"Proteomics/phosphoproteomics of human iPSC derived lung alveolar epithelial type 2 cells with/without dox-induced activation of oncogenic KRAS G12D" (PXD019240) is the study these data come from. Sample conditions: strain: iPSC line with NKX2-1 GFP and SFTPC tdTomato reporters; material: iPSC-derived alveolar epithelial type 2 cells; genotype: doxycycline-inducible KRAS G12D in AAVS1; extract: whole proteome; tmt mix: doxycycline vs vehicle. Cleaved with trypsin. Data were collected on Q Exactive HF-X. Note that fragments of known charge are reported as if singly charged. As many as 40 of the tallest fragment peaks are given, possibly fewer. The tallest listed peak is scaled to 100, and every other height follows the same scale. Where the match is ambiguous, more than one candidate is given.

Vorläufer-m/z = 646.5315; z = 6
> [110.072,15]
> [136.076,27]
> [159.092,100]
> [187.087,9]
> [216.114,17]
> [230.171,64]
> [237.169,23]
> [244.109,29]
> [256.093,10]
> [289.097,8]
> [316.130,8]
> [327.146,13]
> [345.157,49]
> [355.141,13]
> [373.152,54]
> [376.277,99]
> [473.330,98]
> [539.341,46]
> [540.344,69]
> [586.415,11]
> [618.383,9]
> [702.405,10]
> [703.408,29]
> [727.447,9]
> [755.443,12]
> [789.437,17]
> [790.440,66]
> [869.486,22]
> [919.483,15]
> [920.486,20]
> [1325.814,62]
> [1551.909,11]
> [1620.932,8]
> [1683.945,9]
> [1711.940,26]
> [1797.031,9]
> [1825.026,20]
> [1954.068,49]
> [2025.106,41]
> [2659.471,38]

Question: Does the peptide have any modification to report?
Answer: Yep: a TMT 6/10/11-plex tag on the N-terminus, a TMT 6/10/11-plex tag on K7, carbamidomethylation on C10, a TMT 6/10/11-plex tag on K16, carbamidomethylation on C18 and a TMT 6/10/11-plex tag on K24.

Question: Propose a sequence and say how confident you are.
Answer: [TMT6plex]-LQFHNVK[TMT6plex]PEC[Carbamidomethyl]LEAYNK[TMT6plex]IC[Carbamidomethyl]QEVLPK[TMT6plex]
Probability correct: 0.99

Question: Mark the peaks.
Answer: 110.072 = H immonium, 136.076 = Y immonium, 230.171 = tag ion, 237.169 = y2++, 289.097 = C[Carbamidomethyl]Q internal, 376.277 = y1+, 473.330 = y2+, 586.415 = y3+, 618.383 = b3+, 727.447 = a4+, 755.443 = b4+, 869.486 = b5+, 1325.814 = b7+, 1551.909 = b9+, 1683.945 = a10+, 1711.940 = b10+, 1797.031 = a11+, 1825.026 = b11+, 1954.068 = b12+, 2025.106 = b13+, 2659.471 = b16+

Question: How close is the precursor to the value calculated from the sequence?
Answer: Calc. m/z 646.5316, error -0.1 ppm.

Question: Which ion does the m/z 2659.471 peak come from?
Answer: m/z: 2659.471 | Ion: b16+ | Description: the first 16 residues (LQFHNVKPECLEAYNK), charge 1+